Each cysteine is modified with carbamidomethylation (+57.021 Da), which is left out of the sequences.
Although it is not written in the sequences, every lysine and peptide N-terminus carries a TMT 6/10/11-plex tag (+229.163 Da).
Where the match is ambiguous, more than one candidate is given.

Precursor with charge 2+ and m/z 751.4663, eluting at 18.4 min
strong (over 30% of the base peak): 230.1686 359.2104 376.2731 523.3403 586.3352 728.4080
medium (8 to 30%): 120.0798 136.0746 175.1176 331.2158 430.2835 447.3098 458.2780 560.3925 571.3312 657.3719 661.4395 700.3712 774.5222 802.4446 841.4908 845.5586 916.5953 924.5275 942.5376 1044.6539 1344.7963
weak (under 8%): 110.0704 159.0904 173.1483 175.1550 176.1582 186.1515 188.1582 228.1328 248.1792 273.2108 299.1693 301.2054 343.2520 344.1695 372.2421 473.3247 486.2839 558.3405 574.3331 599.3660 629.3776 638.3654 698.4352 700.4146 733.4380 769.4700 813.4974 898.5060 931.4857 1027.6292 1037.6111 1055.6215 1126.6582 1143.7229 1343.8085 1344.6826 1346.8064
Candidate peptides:
- EVQAALTLAK	99%
Modified residues: only the fixed ones
Calculated monoisotopic mass: 1500.9281 Da
Precursor error: -6.7 ppm
Observed mass: 1500.918 Da
Matched peaks: 230.17 [cleaved tag] | 376.27 [y1] | 359.21 [b1] | 728.41 [b5] | 586.34 [b3] | 657.37 [b4] | 458.28 [b2] | 661.44 [y4] | 447.31 [y2] | 841.49 [b6] | 331.22 [a1] | 942.54 [b7] | 560.39 [y3] | 845.56 [y6] | 430.28 [a2] | 774.52 [y5] | 916.60 [y7] | 924.53 [b7-H2O] | 1044.65 [y8] | 558.34 [a3] | 629.38 [a4] | 1037.61 [b8-H2O] | 1143.72 [y9] | 700.41 [a5] | 1055.62 [b8] | 1126.66 [b9] | 1027.63 [y8-NH3] | 813.50 [a6] | 299.17 [internal-VQA] | 228.13 [internal-VQ]

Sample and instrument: The peptides come from proteins digested with trypsin. Frag. method: HCD.